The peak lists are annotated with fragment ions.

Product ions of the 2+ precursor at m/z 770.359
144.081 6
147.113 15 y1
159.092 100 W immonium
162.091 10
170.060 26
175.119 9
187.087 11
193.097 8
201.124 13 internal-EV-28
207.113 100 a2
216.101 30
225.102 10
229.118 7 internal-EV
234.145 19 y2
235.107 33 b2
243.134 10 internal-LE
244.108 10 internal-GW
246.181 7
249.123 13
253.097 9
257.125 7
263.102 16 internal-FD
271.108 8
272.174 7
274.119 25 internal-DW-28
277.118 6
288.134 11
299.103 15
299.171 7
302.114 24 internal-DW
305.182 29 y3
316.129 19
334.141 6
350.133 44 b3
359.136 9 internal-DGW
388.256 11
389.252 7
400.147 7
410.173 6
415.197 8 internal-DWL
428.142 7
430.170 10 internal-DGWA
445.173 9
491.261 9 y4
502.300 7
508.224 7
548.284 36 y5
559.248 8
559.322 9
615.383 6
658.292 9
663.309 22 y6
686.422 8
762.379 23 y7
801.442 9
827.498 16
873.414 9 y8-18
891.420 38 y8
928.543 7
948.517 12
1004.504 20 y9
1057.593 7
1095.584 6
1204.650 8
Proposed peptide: SFDWLEVDGWASK [0.99]
Calculated mass: 1538.7042 Da
Share of listed intensity explained: 62%
Backbone bonds with an ion: 11 of 12
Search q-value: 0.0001
Taxon: Madurella mycetomatis
Residues whose order the peaks leave open: S1-F2
Likely interfering peptide: WEEFFDALNAAVK/2 at m/z 770.38, with y2 = 246.181 | b2 = 316.129 | y4 = 388.256 | b3 = 445.173 | y5 = 502.300 | y6 = 615.383 | y7 = 686.422 | y8 = 801.442 | y9 = 948.517 | y10 = 1095.584

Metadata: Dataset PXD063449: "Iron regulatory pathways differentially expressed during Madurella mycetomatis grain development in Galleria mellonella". Sample: Madurella mycetomatis. Madurella mycetomatis grain formation was studied in a Galleria mellonella larval infection model by transcriptomics. The sample: strain: MM55; material: mycelia; treatment: iron limitation; time: 7 days; medium: iron-deplete yeast nitrogen base with glucose and glutamine, pH 6.5; extract: SDS lysate, FASP tryptic digest. Digestion of the proteins employed trypsin. The spectra come from Q Exactive, and fragmentation was by HCD.